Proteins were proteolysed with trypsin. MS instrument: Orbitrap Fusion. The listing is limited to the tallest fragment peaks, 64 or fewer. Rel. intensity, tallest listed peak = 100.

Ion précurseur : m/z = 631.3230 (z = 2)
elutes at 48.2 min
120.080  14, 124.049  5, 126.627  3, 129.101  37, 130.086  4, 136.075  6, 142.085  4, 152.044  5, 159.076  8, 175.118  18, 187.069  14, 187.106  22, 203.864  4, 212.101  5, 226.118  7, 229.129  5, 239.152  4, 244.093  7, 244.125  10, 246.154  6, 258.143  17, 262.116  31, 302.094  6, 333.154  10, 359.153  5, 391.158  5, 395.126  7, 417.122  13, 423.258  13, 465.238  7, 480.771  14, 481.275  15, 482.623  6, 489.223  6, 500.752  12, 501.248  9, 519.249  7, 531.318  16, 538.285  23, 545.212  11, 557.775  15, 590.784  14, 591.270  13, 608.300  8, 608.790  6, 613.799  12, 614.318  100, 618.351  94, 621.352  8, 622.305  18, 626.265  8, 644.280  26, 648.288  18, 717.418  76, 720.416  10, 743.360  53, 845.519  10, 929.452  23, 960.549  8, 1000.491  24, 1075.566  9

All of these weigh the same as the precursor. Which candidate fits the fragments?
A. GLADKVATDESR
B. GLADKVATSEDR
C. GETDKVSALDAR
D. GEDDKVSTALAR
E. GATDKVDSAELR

GEDDKVSTALAR, labeled D. Matched b and y ions by option: 3 for A, 1 for B, 5 for C, 16 for D and 1 for E.

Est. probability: 99%
Fragment annotation: 175.118 -> y1 +R; 246.154 -> y2 +A; 531.318 -> y5 +TAL; 618.351 -> y6 +S; 717.418 -> y7 +V; 845.519 -> y8 +K; 423.258 -> y8(2+); 960.549 -> y9 +D; 480.771 -> y9(2+); 1075.566 -> y10 +D; 538.285 -> y10(2+); 187.069 -> b2 +GE; 302.094 -> b3 +D; 417.122 -> b4 +D; 545.212 -> b5 +K; 644.280 -> b6 +V; 229.129 -> y2-NH3; 626.265 -> b6-H2O; 159.076 -> a2; 622.305 -> precursor-H2O(2+); 359.153 -> int DDK; 481.275 -> y9(2+) isotope